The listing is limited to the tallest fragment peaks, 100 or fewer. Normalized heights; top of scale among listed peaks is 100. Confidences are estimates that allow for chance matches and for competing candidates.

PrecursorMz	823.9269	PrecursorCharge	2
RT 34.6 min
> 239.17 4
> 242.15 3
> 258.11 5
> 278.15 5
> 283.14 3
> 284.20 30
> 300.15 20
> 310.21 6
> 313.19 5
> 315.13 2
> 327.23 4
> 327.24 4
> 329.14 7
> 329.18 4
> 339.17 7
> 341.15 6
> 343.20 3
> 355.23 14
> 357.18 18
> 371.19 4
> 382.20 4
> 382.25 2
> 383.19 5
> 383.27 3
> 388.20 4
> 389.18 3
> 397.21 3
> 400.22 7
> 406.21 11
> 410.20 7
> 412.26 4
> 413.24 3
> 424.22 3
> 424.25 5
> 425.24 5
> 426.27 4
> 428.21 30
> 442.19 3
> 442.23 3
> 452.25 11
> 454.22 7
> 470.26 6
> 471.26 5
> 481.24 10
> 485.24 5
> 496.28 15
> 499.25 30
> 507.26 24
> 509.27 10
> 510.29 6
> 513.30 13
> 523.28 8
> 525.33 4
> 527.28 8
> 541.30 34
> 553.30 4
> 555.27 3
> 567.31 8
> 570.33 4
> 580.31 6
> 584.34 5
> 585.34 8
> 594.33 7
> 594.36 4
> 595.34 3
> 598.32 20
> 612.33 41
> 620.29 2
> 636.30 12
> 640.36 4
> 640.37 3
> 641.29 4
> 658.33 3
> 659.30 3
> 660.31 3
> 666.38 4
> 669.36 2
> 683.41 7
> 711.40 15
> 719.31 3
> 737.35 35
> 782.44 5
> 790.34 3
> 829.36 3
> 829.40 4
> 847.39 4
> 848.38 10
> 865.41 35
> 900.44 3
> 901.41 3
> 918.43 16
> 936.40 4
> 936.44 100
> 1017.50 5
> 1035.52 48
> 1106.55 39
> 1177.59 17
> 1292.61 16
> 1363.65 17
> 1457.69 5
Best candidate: GLIADAAVAQTETQMK
Posterior probability: 0.99
Mods: none; Molecular formula: C69H119N19O25S; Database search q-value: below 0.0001; From protein: FAD/FMN-containing dehydrogenase (CCNA_03500, A0A0H3CD86); Location: 310-325; Precursor neutral mass: 1645.839 Da
Identified fragments: {"int AAV": 242.15, "int ADA": 258.11, "y2+": 278.15, "b3+": 284.20, "int IAD": 300.15, "int AAVA": 313.19, "b4+": 355.23, "int DAAV": 357.18, "int IADA": 371.19, "y3-H2O+": 388.20, "y3-NH3+": 389.18, "int VAQT": 400.22, "y3+": 406.21, "int LIAD": 413.24, "b5-H2O+": 452.25, "b5+": 470.26, "y4+": 507.26, "a6+": 513.30, "b6-H2O+": 523.28, "b6+": 541.30, "a7+": 584.34, "b7-H2O+": 594.33, "b7+": 612.33, "y5+": 636.30, "a8+": 683.41, "b8+": 711.40, "y6+": 737.35, "b9+": 782.44, "y7-H2O+": 847.39, "y7-NH3+": 848.38, "y7+": 865.41, "y8-H2O+": 918.43, "y8+": 936.44, "y9-H2O+": 1017.50, "y9+": 1035.52, "y10+": 1106.55, "y11+": 1177.59, "y12+": 1292.61, "y13+": 1363.65}

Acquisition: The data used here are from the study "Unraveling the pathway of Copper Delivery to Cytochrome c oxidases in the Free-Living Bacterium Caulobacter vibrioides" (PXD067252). The sample analysed here came from Caulobacter vibrioides NA1000. Recorded for this sample: strain: NA1000; material: whole cells. Protein digestion was performed with trypsin. The mass spectrometer was timsTOF Pro.